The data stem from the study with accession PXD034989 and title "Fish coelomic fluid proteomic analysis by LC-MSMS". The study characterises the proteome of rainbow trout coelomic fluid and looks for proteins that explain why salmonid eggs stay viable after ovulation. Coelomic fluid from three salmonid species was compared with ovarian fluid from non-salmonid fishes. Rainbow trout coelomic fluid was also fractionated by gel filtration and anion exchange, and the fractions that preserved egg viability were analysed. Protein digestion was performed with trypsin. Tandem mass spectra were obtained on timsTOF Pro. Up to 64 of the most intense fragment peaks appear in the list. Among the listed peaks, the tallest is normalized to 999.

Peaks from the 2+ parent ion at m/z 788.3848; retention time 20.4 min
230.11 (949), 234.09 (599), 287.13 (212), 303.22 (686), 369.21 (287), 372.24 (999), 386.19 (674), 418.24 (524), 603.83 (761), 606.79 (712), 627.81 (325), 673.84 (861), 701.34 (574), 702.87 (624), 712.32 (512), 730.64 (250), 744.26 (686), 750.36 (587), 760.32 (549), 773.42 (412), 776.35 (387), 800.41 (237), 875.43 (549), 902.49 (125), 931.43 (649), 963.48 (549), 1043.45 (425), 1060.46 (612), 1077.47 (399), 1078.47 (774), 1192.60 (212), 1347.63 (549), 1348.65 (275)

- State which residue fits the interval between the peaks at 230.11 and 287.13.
  It works out to 57.02, which fits glycine (G) (residue mass 57.02).

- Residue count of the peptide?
  Length: 14 residues.

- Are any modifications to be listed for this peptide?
  Modifications to report: none.

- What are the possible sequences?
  {"TQGVIDSVQDDDKR": 0.99}

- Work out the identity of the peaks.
  230.11: b2; 673.84: y12 2+; 303.22: y2; 1060.46: y9-NH3; 701.34: b7; 875.43: y7; 418.24: y3; 1077.47: y9; 776.35: y6; 800.41: b8; 287.13: b3